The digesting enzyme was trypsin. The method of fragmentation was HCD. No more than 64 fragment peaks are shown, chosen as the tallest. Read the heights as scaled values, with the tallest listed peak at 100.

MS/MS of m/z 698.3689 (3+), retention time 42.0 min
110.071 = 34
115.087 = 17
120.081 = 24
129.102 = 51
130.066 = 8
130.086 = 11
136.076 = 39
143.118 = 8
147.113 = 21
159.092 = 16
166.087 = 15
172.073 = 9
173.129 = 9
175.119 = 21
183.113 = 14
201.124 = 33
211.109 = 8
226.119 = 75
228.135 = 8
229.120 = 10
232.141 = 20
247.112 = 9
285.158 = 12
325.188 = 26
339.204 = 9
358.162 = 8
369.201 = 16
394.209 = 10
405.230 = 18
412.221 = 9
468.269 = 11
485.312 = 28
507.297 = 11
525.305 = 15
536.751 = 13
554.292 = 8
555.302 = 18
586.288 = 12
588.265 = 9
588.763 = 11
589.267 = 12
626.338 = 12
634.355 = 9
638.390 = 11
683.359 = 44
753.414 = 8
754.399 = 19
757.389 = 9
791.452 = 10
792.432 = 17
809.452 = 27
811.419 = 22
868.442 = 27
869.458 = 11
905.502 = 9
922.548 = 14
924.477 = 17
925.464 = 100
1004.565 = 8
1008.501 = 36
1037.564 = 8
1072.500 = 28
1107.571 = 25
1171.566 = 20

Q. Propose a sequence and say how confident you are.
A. PQVSILNGIVM(+15.99)GGGAGASVHGR - secure, 99%

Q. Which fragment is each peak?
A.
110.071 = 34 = imm(H)
115.087 = 17 = ?
120.081 = 24 = ?
129.102 = 51 = ?
130.066 = 8 = ?
130.086 = 11 = ?
136.076 = 39 = ?
143.118 = 8 = ?
147.113 = 21 = ?
159.092 = 16 = ?
166.087 = 15 = ?
172.073 = 9 = internal-NG
173.129 = 9 = internal-SI-CO
175.119 = 21 = y1+
183.113 = 14 = internal-SI-H2O
201.124 = 33 = internal-SI
211.109 = 8 = ?
226.119 = 75 = b2+
228.135 = 8 = internal-QV
229.120 = 10 = ?
232.141 = 20 = y2+
247.112 = 9 = internal-VM(+15.99)
285.158 = 12 = internal-LNG
325.188 = 26 = b3+
339.204 = 9 = ?
358.162 = 8 = ?
369.201 = 16 = y3+
394.209 = 10 = b4-H2O+
405.230 = 18 = ?
412.221 = 9 = b4+
468.269 = 11 = y4+
485.312 = 28 = ?
507.297 = 11 = b5-H2O+
525.305 = 15 = b5+
536.751 = 13 = y12++
554.292 = 8 = y13-CH4SO++
555.302 = 18 = y5+
586.288 = 12 = y13++
588.265 = 9 = ?
588.763 = 11 = ?
589.267 = 12 = ?
626.338 = 12 = y6+
634.355 = 9 = ?
638.390 = 11 = b6+
683.359 = 44 = y7+
753.414 = 8 = ?
754.399 = 19 = y8+
757.389 = 9 = ?
791.452 = 10 = ?
792.432 = 17 = b8-NH3+
809.452 = 27 = b8+
811.419 = 22 = y9+
868.442 = 27 = y10+
869.458 = 11 = ?
905.502 = 9 = ?
922.548 = 14 = b9+
924.477 = 17 = ?
925.464 = 100 = y11+
1004.565 = 8 = ?
1008.501 = 36 = y12-CH4SO+
1037.564 = 8 = ?
1072.500 = 28 = y12+
1107.571 = 25 = y13-CH4SO+
1171.566 = 20 = y13+

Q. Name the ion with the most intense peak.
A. m/z 925.464: y11+, the last 11 residues (GGGAGASVHGR), charge 1+.